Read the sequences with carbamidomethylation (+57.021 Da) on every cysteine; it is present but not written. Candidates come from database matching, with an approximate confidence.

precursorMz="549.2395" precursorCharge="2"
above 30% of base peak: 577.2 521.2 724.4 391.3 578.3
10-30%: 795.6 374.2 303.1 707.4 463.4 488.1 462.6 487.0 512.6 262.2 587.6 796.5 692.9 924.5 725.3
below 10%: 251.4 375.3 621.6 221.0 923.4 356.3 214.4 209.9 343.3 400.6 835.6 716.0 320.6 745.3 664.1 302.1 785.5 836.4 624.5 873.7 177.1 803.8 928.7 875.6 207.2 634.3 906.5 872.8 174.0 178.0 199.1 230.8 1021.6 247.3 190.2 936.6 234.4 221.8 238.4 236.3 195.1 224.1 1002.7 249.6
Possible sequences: {"(+42.01)-MEAFWESR": "99%"}
Mass error: -0.3 ppm
Intensity explained: 55%
Backbone bonds with an ion: 7 of 7
From protein: Proteasome subunit beta type-4 (Psmb4, P99026)
Location: 1-8
Taxon: Mus musculus
Observed mass: 1096.464 Da
Residues whose order the peaks leave open: none
Fragment assignments:
577.2 y4
521.2 b4
724.4 y5
391.3 y3
578.3 y4+i
795.6 y6
374.2 b3
303.1 b2
707.4 b5 or y5-NH3
262.2 y2
796.5 y6+i
924.5 y7
725.3 y5+i
375.3 b3+i
923.4 b7
906.5 y7-H2O
174.0 b1

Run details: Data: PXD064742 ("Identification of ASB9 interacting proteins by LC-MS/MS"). This sample is of Mus musculus origin. Experimental condition: material: testis lysate; treatment: immunoprecipitation with anti-ASB9 antibody; extract: ASB9 immunoprecipitate, in-gel digest. The proteins had been digested by trypsin. Recorded on LTQ Orbitrap Velos. The fragment scans are low resolution (about ±0.5 m/z).